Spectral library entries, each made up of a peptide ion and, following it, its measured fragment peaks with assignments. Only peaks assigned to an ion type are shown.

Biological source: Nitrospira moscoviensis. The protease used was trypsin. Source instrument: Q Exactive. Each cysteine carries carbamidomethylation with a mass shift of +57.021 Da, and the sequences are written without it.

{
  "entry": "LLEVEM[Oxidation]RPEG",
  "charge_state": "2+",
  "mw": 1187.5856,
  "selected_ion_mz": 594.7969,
  "ions": [[86.097,999,"L/I immonium"],[102.055,66,"E immonium"],[199.179,736,"a2"],[227.174,404,"b2"],[302.133,81,"y3"],[356.216,70,"b3"],[541.266,99,"y5-64"],[605.266,131,"y5"],[670.315,77,"y6-64"],[734.310,119,"y6"],[833.372,126,"y7"],[898.427,278,"y8-64"],[944.411,64,"y8-18"],[962.411,128,"y8"]]
}
Confidence: high

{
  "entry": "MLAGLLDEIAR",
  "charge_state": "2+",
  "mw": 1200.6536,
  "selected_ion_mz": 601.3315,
  "ions": [[84.045,132,"E-18 immonium"],[86.097,999,"L/I immonium"],[101.071,135,"int. AG-28"],[102.055,79,"E immonium"],[104.053,360,"M immonium"],[112.087,94,"R-17 immonium"],[129.065,47,"int. AG"],[143.117,57,"int. GL-28"],[158.092,66,"y1-17"],[171.112,43,"int. GL"],[175.118,604,"y1"],[185.127,48,"int. LA"],[217.136,867,"a2"],[242.148,106,"int. LAG"],[245.130,260,"b2"],[359.238,49,"y3"],[488.280,198,"y4"],[603.305,143,"y5"],[716.392,185,"y6"],[829.473,54,"y7"],[886.495,212,"y8"],[957.533,416,"y9"]]
}
Confidence: high

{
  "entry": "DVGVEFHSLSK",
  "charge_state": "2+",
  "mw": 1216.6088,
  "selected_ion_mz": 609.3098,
  "ions": [[86.097,54,"L/I immonium"],[102.055,23,"E immonium"],[110.071,108,"H immonium"],[129.102,330,"y1-18"],[130.086,62,"y1-17"],[147.112,70,"y1"],[157.096,100,"int. VG"],[187.107,999,"a2"],[201.122,51,"int. SL"],[215.102,251,"b2"],[216.133,24,"y2-18"],[225.097,41,"int. HS"],[234.144,93,"y2"],[272.123,284,"b3"],[285.132,35,"int. FH"],[286.138,36,"int. GVE"],[347.226,26,"y3"],[372.163,24,"int. FHS"],[414.175,28,"int. EFH"],[415.214,34,"y7-18^2+"],[434.259,116,"y4"],[501.208,34,"int. EFHS"],[502.263,43,"y9^2+"],[571.320,85,"y5"],[718.384,84,"y6"],[829.418,48,"y7-18"],[847.427,143,"y7"],[1003.515,144,"y9"]]
}
Confidence: high

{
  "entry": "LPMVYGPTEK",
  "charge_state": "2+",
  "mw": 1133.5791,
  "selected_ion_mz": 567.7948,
  "ions": [[84.045,153,"E-18 immonium"],[84.081,413,"K-17 immonium"],[86.097,999,"L/I immonium"],[102.055,85,"E immonium"],[104.053,328,"M immonium"],[129.102,603,"y1-18"],[130.086,54,"y1-17"],[136.075,217,"Y immonium"],[147.112,240,"y1"],[183.148,257,"a2"],[199.107,53,"int. PT"],[201.105,499,"int. PM-28"],[211.143,207,"b2"],[229.099,504,"int. PM"],[328.166,186,"int. PMV"],[342.185,64,"b3"],[474.253,128,"y4"],[511.252,240,"y9^2+"],[531.276,368,"y5"],[694.336,489,"y6"],[793.404,439,"y7"],[924.444,243,"y8"]]
}
Confidence: high

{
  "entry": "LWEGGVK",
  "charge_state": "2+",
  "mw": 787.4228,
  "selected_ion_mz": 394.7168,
  "ions": [[72.081,104,"V immonium"],[84.081,61,"K-17 immonium"],[86.097,999,"L/I immonium"],[129.102,160,"y1-18"],[130.086,71,"y1-17"],[147.112,193,"y1"],[159.091,129,"W immonium"],[226.082,11,"int. EGG-18"],[244.091,71,"int. EGG"],[246.180,41,"y2"],[272.174,149,"a2"],[300.169,40,"b2"],[303.202,34,"y3"],[316.128,30,"int. WE"],[329.661,49,"y6-17^2+"],[343.161,25,"int. EGGV"],[360.222,183,"y4"],[430.171,21,"int. WEGG"],[471.253,87,"y5-18"],[489.264,230,"y5"],[675.343,111,"y6"]]
}
Confidence: high